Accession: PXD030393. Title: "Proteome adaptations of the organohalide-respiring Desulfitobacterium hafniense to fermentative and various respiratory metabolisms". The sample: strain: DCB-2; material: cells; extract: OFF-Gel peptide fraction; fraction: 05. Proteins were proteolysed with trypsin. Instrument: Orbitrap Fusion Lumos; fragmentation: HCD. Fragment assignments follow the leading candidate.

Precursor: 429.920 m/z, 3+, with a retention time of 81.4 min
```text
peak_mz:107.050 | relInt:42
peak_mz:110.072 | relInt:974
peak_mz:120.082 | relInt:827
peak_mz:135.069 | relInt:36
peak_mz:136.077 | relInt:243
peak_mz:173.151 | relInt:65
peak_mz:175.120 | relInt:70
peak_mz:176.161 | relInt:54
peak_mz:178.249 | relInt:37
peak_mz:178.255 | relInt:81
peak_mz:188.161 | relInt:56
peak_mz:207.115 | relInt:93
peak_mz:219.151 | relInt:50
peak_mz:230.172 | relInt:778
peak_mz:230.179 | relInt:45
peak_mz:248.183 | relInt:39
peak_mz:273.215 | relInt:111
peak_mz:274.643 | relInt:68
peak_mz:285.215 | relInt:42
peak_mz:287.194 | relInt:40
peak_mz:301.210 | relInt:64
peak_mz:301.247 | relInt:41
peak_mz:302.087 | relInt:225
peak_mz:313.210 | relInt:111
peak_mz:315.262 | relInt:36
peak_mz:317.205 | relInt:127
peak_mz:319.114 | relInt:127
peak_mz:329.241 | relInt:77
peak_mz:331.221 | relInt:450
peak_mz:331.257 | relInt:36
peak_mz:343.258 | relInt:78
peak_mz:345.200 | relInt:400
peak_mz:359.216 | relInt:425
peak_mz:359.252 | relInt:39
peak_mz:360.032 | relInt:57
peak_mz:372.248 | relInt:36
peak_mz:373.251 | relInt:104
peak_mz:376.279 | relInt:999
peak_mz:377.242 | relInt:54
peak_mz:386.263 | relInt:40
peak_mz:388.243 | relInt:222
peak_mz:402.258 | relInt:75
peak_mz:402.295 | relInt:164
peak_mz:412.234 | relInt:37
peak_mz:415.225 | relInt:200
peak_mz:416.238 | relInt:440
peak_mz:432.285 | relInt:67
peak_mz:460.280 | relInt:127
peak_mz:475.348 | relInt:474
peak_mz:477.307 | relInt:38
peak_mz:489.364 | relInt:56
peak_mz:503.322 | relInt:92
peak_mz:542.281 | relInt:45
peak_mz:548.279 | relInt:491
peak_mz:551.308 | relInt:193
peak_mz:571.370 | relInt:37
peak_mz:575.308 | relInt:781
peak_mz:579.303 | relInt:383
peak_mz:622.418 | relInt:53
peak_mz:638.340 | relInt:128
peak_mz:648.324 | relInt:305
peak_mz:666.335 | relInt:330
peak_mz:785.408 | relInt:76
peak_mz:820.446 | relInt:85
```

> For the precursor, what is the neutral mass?
First m/z − 1.00728, then × 3: 1286.738 Da.

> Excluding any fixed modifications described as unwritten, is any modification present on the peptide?
Yes, modified as follows: a TMT 6/10/11-plex tag on the N-terminus and a TMT 6/10/11-plex tag on K7.

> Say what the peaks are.
376.279: y1 | 120.082: imm F | 230.172: cleaved tag | 475.348: y2 | 416.238: b2 | 345.200: b1 | 579.303: b3 | 666.335: b4 | 648.324: b4-H2O | 136.077: imm Y | 388.243: a2 | 551.308: a3 | 638.340: a4 | 317.205: a1 | 622.418: y3 | 359.252: y1-NH3

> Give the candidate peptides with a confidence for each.
1) (tmt)-DAYSFVK(tmt), 99%

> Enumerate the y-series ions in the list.
y1, y2 and y3.